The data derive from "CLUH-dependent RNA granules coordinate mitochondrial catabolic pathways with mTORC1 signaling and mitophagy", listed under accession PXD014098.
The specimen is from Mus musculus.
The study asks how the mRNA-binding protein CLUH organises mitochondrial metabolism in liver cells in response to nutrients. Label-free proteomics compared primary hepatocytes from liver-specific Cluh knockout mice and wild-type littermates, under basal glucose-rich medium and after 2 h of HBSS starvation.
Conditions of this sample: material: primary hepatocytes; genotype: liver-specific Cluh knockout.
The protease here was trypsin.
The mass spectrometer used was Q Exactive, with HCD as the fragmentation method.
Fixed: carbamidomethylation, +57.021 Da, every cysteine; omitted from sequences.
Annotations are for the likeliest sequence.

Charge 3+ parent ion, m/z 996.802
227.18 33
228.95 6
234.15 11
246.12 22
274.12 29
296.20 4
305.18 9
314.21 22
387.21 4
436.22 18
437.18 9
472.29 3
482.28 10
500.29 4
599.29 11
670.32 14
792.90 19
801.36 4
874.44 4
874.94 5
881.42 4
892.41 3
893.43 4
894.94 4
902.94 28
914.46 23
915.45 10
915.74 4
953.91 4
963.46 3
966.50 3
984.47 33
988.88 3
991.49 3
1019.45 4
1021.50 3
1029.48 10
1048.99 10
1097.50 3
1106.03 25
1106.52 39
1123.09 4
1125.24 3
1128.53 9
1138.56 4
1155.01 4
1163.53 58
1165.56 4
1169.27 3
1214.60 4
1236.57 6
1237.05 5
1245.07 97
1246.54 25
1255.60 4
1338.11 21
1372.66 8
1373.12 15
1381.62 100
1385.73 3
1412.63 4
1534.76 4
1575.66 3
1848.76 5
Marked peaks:
y2 +SK: 234.15
y3 +A: 305.18
y4 +M: 436.22
y5 +Y: 599.29
y6 +A: 670.32
y7 +M: 801.36
y8 +L: 914.46
y9 +D: 1029.48
y10 +V: 1128.53
y14 2+: 792.90
y15 2+ +Y: 874.44
y16 2+ +G: 902.94
y17 2+ +Y: 984.47
y18 2+ +E: 1048.99
y19 2+ +N: 1106.03
y20 2+ +D: 1163.53
y21 2+ +Y: 1245.07
y22 2+ +W: 1338.11
y23 2+ +S: 1381.62
b2 +LI: 227.18
b3 +S: 314.21
b4 +W: 500.29
b7 +YDN: 892.41
y19-NH3 2+: 1097.50
y20-NH3 2+: 1155.01
y23-NH3 2+: 1373.12
b3-H2O: 296.20
b4-H2O: 482.28
b24-H2O 2+: 1412.63
a4: 472.29
internal-SW-CO: 246.12
internal-SW: 274.12
internal-ISW: 387.21
internal-SWY: 437.18
y15 2+ iso1: 874.94
y19 2+ iso1: 1106.52
Candidate sequences:
  LISWYDNEYGYSNRVVDLMAYMASK (0.99)
PTMs: none
Calculated mass: 2987.3834 Da
Share of listed intensity explained: 84%
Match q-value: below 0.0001
Neutral mass: 2987.384 Da
Residues whose order the peaks leave open: S12-V15, S24-K25